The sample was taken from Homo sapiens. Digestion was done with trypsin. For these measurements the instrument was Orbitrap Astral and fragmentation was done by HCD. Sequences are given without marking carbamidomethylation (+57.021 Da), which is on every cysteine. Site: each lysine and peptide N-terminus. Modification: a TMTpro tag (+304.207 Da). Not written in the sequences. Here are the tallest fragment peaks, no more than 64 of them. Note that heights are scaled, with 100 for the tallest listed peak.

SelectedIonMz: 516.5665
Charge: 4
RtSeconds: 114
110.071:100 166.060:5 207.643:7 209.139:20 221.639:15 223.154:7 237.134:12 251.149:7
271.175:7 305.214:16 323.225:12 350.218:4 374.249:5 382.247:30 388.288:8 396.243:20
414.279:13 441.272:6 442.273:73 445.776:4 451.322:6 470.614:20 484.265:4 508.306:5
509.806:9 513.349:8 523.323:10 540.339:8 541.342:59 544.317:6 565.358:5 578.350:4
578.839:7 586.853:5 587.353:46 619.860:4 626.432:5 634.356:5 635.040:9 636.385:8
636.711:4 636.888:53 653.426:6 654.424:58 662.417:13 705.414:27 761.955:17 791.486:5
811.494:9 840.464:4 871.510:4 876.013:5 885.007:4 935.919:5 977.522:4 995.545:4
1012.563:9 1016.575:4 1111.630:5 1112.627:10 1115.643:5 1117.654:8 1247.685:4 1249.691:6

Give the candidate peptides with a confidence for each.
HVLHVQLNRPNK - high, 99%

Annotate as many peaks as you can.
110.071 [immonium H], 209.139 [HV-CO internal], 221.639 [b(1)++], 223.154 [LH-CO internal], 237.134 [HV internal], 251.149 [LH internal], 271.175 [b(2)++], 305.214 [intact tag], 350.218 [VLH internal], 396.243 [b(4)++], 414.279 [a(1)+], 442.273 [b(1)+], 445.776 [b(5)++], 451.322 [y(1)+], 470.614 [y(9)+++], 508.306 [y(10)+++], 509.806 [b(6)++], 513.349 [a(2)+], 523.323 [y(6)++], 541.342 [b(2)+], 565.358 [y(2)+], 578.839 [y(7)-NH3++], 587.353 [y(7)++], 626.432 [a(3)+], 636.888 [y(8)++], 654.424 [b(3)+], 662.417 [y(3)+], 705.414 [y(9)++], 761.955 [y(10)++], 791.486 [b(4)+], 811.494 [y(11)++]